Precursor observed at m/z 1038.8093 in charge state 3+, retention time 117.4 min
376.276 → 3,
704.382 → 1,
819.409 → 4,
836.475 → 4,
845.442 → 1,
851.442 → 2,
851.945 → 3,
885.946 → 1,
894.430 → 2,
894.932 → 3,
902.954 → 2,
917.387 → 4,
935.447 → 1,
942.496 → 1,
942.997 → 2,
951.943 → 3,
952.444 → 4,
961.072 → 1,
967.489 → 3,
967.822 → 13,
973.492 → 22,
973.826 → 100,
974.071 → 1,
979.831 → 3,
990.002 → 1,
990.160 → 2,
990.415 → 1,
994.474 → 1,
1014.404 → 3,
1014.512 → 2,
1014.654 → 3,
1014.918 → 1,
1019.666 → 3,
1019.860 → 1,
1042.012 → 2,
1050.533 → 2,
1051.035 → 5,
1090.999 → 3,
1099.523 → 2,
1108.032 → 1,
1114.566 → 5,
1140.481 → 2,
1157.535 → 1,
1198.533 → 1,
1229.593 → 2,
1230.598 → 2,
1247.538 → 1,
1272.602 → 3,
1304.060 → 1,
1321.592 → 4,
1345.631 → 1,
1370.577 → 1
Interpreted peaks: 376.276 y1; 704.382 b4-H3PO4; 819.409 b5-H3PO4; 836.475 y5; 851.442 y10++; 851.945 y10++ isotope; 885.946 y11-H3PO4++; 894.430 b11-H3PO4++; 894.932 b11-H3PO4++ isotope; 917.387 b5; 942.496 y12-H3PO4++; 942.997 y12-H3PO4++ isotope; 951.943 b12-H3PO4++; 952.444 b12-H3PO4++ isotope; 1050.533 y14-H3PO4++; 1051.035 y14-H3PO4++ isotope; 1099.523 y14++; 1114.566 y7; 1229.593 y8; 1230.598 y8 isotope; 1304.060 b17-NH3++
Ranked matches:
  [+229.1629]-EYLS[+79.9663]DSELS[+79.9663]K[+229.1629]DDYDMTIDK[+229.1629] (95%)
  [+229.1629]-EYLS[+79.9663]DS[+79.9663]ELSK[+229.1629]DDYDMTIDK[+229.1629] (5%)
Modified residues: a TMT 6/10/11-plex tag on the N-terminus, phosphorylation on S4, phosphorylation on S9, a TMT 6/10/11-plex tag on K10 and a TMT 6/10/11-plex tag on K19; Molecular formula: C120[13C]12H209N24[15N]3O52P2S; Matched intensity: 24%; Protein match: Allantoicase domain-containing protein (PF3D7_0729100, C0H4Q1)

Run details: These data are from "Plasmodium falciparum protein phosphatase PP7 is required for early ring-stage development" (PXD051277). Sample: Plasmodium falciparum 3D7. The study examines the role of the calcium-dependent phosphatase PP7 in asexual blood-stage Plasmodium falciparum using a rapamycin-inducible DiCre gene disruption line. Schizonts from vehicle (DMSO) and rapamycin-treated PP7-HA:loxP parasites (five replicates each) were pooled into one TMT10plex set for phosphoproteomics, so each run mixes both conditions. Digestion of the proteins employed trypsin. Peptides were fragmented with CID and the spectra were recorded on Orbitrap Eclipse.